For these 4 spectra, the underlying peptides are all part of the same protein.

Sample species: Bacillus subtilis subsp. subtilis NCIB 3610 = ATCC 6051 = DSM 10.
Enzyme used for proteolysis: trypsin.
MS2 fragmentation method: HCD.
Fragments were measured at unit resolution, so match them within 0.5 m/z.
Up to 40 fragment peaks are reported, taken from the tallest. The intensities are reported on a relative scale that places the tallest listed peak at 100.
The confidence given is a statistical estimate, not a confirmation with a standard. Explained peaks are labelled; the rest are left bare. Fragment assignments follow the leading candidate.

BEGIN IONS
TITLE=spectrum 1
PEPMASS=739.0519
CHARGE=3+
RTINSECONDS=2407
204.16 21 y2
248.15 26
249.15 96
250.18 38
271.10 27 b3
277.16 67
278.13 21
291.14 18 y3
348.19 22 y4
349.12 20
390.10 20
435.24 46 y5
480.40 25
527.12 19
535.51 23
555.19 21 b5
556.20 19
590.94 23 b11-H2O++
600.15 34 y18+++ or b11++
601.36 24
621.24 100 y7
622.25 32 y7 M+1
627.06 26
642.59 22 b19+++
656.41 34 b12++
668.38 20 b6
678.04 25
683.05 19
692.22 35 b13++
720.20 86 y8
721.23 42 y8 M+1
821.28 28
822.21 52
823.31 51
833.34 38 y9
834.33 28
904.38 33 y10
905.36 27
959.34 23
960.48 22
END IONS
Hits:
  GVNFHLDKGETLAIVGESGSGK (confidence 99%)

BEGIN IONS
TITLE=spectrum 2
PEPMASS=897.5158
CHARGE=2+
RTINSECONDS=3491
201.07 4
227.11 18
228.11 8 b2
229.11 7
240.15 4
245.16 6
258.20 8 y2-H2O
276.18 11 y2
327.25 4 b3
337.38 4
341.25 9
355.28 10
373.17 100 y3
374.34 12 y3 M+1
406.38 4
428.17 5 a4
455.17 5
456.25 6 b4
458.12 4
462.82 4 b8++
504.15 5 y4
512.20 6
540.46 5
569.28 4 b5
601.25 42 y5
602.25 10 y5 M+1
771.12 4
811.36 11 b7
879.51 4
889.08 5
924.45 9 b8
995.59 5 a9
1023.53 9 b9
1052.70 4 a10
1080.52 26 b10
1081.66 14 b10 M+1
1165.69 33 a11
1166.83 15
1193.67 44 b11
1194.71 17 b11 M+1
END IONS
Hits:
  RAVELLELVGIPMPEK (confidence 99%)

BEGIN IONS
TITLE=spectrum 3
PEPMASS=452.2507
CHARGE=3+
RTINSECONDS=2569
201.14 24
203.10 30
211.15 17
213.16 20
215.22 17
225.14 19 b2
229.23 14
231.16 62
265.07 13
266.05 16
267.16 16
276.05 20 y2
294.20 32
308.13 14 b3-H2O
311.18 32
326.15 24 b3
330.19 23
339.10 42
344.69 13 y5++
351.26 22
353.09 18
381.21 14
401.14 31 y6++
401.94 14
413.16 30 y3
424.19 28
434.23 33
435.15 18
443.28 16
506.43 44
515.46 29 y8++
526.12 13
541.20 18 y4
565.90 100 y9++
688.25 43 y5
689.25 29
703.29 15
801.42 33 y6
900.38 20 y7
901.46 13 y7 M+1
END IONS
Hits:
  (pyro)-QITEVLFKHEK (confidence 99%)

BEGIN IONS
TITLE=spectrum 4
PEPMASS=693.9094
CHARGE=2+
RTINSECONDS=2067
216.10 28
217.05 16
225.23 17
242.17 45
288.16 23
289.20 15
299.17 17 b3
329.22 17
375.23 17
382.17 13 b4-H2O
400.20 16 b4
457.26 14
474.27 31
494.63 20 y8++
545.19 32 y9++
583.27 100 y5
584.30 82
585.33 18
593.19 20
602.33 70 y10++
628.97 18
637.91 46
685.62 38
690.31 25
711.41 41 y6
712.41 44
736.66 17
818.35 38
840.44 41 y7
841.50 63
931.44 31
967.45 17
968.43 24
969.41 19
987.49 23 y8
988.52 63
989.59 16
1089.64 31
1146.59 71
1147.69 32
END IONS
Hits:
  LANTFEKPVLVR (confidence 99%)

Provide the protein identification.
Oligopeptide transport ATP-binding protein OppD (oppD, P24136).

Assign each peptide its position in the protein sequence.
GVNFHLDKGETLAIVGESGSGK (29-50), QITEVLFKHEK (116-126), RAVELLELVGIPMPEK (135-150), LANTFEKPVLVR (344-355).

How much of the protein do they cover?
Of 358 residues, they cover 61 (17%).